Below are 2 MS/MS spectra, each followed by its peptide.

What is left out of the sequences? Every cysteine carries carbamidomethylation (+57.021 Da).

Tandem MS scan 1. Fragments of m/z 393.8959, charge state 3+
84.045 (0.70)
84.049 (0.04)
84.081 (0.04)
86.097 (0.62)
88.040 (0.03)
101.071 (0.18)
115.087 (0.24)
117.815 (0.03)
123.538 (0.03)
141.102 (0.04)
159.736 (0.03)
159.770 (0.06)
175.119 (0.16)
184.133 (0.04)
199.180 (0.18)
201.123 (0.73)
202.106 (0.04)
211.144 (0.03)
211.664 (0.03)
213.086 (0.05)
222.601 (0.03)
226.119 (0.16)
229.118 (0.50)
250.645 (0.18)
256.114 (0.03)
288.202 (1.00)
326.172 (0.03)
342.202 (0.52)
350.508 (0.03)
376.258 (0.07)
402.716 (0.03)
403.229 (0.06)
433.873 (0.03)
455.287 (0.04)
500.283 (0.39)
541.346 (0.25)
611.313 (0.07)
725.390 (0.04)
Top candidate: DLLLPQPDLR, probability 0.99
PTMs: none
Calculated monoisotopic mass: 1178.6659 Da
Bond coverage: 7 of 9
Marked peaks:
ion	m/z
y2	288.202
a2	201.123
Q-NH3 immonium	84.045
L/I immonium	86.097
b3	342.202
b2	229.118
y4	500.283
Q immonium	101.071
y4^2	250.645
internal PQ	226.119
y1	175.119
y5-NH3	611.313
y3	403.229
internal PD	213.086
y6	725.390
b4	455.287
internal PDL	326.172
a1	88.040
internal LP	211.144

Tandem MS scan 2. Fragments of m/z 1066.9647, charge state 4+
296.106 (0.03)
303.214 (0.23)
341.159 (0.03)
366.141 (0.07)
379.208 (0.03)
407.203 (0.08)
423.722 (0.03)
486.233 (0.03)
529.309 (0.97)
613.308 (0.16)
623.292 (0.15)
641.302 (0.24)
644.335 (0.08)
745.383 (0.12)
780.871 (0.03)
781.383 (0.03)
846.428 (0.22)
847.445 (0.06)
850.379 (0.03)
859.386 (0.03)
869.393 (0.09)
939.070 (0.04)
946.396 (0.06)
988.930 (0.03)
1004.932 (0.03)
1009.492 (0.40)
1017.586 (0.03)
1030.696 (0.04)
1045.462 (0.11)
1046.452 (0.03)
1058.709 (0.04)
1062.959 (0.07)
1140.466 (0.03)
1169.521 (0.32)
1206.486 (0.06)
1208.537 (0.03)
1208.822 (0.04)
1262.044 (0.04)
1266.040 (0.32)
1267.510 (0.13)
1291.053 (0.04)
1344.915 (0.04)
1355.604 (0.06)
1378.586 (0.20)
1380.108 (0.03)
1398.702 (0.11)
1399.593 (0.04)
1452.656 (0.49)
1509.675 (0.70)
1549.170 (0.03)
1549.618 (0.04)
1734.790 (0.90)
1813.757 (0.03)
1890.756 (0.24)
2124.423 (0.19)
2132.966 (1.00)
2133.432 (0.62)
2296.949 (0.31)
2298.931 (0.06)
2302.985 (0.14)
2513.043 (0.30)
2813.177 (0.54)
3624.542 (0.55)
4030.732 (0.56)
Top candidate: FSPATHPSEGLEENYCRNPDNDPQGPWCYTTDPEKR, probability 0.90
PTMs: only the fixed ones
Calculated monoisotopic mass: 4263.8287 Da
Bond coverage: 14 of 35
Marked peaks:
ion	m/z
y4	529.309
y14	1734.790
y12	1509.675
y34	4030.732
y30	3624.542
b25	2813.177
y11	1452.656
y8	1009.492
b22^2	1266.040
y9	1169.521
b22-H2O	2513.043
b6	641.302
y2	303.214
y7	846.428
b24^2	1378.586
a6	613.308
b6-H2O	623.292
y6	745.383
b18^2	1045.462
internal PATH	407.203
y5	644.335
y10	1355.604
b29^3	1140.466
internal GPW	341.159
y7^2	423.722
b5-H2O	486.233
y14-NH3^2	859.386

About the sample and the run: Species: Homo sapiens. The digest was prepared with trypsin. The instrument was Q Exactive. Fragments with a clear isotope pattern were recalculated as singly charged ions.